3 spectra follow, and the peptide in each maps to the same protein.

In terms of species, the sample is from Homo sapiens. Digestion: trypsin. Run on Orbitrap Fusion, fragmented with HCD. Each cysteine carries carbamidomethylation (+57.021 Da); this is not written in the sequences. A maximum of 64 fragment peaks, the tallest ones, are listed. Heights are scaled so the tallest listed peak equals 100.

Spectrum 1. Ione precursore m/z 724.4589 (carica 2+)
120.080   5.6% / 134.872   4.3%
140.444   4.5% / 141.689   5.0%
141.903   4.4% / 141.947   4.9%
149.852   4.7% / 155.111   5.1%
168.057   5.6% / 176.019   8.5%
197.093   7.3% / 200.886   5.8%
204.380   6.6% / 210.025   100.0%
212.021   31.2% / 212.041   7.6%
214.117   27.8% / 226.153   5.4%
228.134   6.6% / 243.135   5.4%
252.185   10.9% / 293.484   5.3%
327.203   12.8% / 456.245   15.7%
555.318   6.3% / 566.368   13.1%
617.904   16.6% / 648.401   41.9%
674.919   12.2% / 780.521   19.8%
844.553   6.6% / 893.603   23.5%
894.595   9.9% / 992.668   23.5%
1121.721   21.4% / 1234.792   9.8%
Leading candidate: VNLEVIK(+4)PWITK(+4)
Certainty: 0.99
Ions assigned: 197.09: b2-NH3, 214.12: b2, 228.13: int. NL, 243.14: int. LE, 252.19: y2, 327.20: b3, 456.25: b4, 555.32: b5, 617.90: y10++, 648.40: y5, 674.92: y11++, 780.52: y6, 893.60: y7, 992.67: y8, 1121.72: y9, 1234.79: y10

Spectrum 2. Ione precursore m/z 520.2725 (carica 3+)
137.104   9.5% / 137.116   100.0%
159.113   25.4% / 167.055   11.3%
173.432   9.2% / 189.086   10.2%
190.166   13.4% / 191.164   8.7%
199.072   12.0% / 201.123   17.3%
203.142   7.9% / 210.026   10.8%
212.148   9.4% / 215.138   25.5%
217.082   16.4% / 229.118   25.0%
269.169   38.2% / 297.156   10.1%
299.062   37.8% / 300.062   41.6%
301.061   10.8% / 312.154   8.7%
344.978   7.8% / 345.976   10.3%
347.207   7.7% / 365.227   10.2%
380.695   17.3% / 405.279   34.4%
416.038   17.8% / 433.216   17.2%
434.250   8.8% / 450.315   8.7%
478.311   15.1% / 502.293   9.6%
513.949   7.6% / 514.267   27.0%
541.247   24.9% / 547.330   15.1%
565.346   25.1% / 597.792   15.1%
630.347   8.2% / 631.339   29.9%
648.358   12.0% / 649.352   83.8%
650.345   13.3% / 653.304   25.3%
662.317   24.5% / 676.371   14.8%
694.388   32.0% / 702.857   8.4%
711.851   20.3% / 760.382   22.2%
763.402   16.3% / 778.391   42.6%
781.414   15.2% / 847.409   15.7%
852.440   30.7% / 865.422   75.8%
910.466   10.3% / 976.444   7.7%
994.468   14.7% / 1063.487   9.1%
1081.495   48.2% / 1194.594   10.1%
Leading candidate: K(+8)VELSESEEDK(+8)GGK(+8)
Certainty: 0.99
Ions assigned: 137.12: y1-H2O, 189.09: int. SE-CO, 199.07: int. SE-H2O, 201.12: int. LS, 203.14: y4++, 212.15: y2, 217.08: int. SE, 229.12: int. VE, 269.17: y3, 365.23: b3, 380.70: y7-H2O++, 405.28: y4, 433.22: y8++, 450.32: a4, 478.31: b4, 502.29: y5-H2O, 514.27: precursor-H2O+++, 541.25: y10++, 547.33: b5-H2O, 565.35: b5, 597.79: y11++, 631.34: y6-H2O, 649.35: y6, 653.30: y12-H2O++, 662.32: y12++, 676.37: b6-H2O, 694.39: b6, 702.86: b13++, 711.85: y13++, 760.38: y7-H2O, 763.40: b7-H2O, 778.39: y7, 781.41: b7, 847.41: y8-H2O, 865.42: y8, 910.47: b8, 976.44: y9-H2O, 994.47: y9, 1063.49: y10-H2O, 1081.50: y10, 1194.59: y11

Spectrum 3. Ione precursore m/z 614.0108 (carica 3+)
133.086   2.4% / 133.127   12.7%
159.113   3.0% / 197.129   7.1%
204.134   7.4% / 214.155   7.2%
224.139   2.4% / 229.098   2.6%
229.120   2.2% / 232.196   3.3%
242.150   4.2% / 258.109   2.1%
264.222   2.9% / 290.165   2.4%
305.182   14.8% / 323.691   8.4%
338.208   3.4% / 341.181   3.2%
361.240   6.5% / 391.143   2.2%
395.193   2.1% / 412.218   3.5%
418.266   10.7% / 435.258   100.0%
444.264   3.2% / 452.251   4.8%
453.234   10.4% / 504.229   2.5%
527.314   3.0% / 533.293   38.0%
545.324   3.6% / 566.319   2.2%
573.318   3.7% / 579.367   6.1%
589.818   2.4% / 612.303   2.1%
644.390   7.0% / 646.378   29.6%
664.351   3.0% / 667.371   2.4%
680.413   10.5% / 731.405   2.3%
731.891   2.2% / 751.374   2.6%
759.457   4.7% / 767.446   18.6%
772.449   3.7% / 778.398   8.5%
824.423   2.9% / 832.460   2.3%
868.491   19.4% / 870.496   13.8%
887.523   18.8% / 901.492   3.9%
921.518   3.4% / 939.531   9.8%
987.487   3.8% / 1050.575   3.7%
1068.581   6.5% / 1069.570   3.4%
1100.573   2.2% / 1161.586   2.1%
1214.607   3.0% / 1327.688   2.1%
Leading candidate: VK(+4)EPSVQEATSTSDILK(+4)
Certainty: 0.99
Ions assigned: 133.13: y1-H2O, 232.20: b2, 264.22: y2, 361.24: b3, 412.22: int. PSVQ, 527.31: b5-H2O, 545.32: b5, 579.37: y5, 589.82: y11-H2O++, 612.30: int. PSVQEA, 644.39: b6, 680.41: y6, 731.89: y14-NH3++, 767.45: y7, 772.45: b7, 868.49: y8, 901.49: b8, 921.52: y9-H2O, 939.53: y9, 1068.58: y10

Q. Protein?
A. Serine/arginine repetitive matrix protein 1 (SRRM1, Q8IYB3).

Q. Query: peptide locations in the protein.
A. VNLEVIKPWITK (43-54), VKEPSVQEATSTSDILK (230-246), KVELSESEEDKGGK (459-472).

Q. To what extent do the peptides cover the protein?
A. 43 out of 904 residues (5%).